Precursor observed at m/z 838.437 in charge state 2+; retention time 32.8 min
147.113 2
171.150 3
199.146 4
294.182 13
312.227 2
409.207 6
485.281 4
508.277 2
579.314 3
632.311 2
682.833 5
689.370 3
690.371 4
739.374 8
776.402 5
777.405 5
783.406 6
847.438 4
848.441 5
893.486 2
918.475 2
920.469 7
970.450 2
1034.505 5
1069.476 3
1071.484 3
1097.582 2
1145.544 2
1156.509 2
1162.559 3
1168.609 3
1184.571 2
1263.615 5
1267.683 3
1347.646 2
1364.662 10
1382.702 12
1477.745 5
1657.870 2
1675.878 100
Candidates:
#1 VVITTQNHGFAVDFK [90%]
Mods: none
Monoisotopic mass: 1674.8730 Da
Share of listed intensity explained: 82%
Bond coverage: 12 of 14
Protein's organism: Trypanosoma brucei
Identified fragments: y1 = 147.11, y2 = 294.18, y3 = 409.21, y4 = 508.28, y5 = 579.31, y7 = 783.41, y8 = 920.47, y9 = 1034.51, y10 = 1162.56, y11 = 1263.62, y11^2 = 632.31, y12 = 1364.66, y12^2 = 682.83, y13 = 1477.75, y13^2 = 739.37, b2 = 199.15, b3 = 312.23, b8 = 893.49, b10 = 1097.58, b11 = 1168.61, b12 = 1267.68, b13 = 1382.70, y10-17 = 1145.54, y12-17 = 1347.65, a2 = 171.15, p = 1675.88

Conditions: The sample under study is from Trypanosoma brucei. The study examines how PIH proteins, acting as cytoplasmic assembly factors, contribute to outer dynein arm assembly in Trypanosoma brucei. Proximity labelling (BioID) of four PIH proteins was performed, and cytosolic outer dynein arm complexes were pulled down via YFP-tagged intermediate chain IC1 from wild-type and PIH1D1 RNAi-depleted cells (72 h induction) to identify interactors. Protease: trypsin. Run on TripleTOF 5600.